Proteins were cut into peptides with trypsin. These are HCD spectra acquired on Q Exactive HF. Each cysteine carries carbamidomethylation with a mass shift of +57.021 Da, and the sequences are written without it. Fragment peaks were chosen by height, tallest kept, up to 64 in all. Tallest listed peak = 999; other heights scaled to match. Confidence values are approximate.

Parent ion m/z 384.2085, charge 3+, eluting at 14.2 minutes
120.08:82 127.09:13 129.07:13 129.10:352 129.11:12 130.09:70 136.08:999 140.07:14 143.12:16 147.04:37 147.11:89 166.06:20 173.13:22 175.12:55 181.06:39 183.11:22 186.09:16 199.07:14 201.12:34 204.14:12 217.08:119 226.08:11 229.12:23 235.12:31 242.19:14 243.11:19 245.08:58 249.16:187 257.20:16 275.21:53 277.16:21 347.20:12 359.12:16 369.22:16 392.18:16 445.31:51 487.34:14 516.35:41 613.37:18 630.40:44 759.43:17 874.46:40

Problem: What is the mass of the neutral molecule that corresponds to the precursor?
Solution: 1149.604 Da, i.e. (m/z − 1.00728) × 3.

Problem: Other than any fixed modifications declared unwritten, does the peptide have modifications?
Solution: The answer is no.

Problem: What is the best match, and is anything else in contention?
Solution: YIDENAGLKK
Assignment confidence: confident

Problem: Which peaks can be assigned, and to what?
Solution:
ion	m/z
imm. Y	136.08
y1-H2O	129.10
a2	249.16
DE-CO internal	217.08
y1	147.11
y1-NH3	130.09
DE internal	245.08
y2	275.21
y4	445.31
y6	630.40
y5	516.35
y8	874.46
ID-CO internal	201.12
ID internal	229.12
b2	277.16
NAG internal	243.11
y6-NH3	613.37
y7	759.43
DEN internal	359.12
b3	392.18
NA internal	186.09
y2-H2O	257.20
LK internal	242.19
AG internal	129.07

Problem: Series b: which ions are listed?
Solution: b2 and b3.

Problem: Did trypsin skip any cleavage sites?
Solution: Number missed: 1, directly after K9.